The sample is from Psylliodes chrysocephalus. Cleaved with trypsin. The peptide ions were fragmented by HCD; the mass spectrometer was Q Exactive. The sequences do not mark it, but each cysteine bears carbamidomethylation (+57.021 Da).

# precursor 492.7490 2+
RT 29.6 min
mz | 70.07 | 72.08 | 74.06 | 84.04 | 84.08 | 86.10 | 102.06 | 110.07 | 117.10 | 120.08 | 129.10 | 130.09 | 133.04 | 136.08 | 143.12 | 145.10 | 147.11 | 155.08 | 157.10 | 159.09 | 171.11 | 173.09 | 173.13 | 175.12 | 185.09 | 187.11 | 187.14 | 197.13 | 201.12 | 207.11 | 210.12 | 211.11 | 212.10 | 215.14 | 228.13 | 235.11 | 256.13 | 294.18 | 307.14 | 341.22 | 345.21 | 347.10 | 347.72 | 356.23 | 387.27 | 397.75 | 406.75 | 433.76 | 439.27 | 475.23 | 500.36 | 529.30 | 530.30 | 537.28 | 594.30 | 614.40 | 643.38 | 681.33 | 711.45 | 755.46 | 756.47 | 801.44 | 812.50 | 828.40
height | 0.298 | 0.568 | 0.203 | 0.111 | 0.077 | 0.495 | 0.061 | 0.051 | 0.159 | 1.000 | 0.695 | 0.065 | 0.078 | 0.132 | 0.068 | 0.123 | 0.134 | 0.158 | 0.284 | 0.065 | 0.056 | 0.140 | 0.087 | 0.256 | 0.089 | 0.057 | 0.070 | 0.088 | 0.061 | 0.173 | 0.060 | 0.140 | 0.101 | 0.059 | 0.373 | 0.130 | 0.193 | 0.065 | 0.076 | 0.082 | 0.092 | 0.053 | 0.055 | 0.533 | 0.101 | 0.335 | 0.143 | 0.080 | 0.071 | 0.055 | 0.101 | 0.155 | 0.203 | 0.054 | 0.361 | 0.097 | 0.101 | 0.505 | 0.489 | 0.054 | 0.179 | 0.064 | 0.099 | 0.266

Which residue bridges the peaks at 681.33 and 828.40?
They sit 147.07 apart, and that matches phenylalanine (F) (residue mass 147.07).

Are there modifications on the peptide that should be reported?
The answer is no.

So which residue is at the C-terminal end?
Arginine (R).

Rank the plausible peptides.
GVFSGTNFR (0.99)

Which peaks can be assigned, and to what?
imm(V) at 72.08 | imm(T) at 74.06 | imm(F) at 120.08 | a2 at 129.10 | b2 at 157.10 | y1 at 175.12 | y4 at 537.28 | y5 at 594.30 | y6 at 681.33 | y7 at 828.40

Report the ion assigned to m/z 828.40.
m/z 828.40 corresponds to y7, i.e. the last 7 residues (FSGTNFR), charge 1+.

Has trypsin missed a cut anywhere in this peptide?
None were missed.

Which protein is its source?
Uncharacterized protein (PSYICH_LOCUS9673, A0A9P0D2M5), residues 139 to 147.

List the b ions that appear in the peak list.
b2.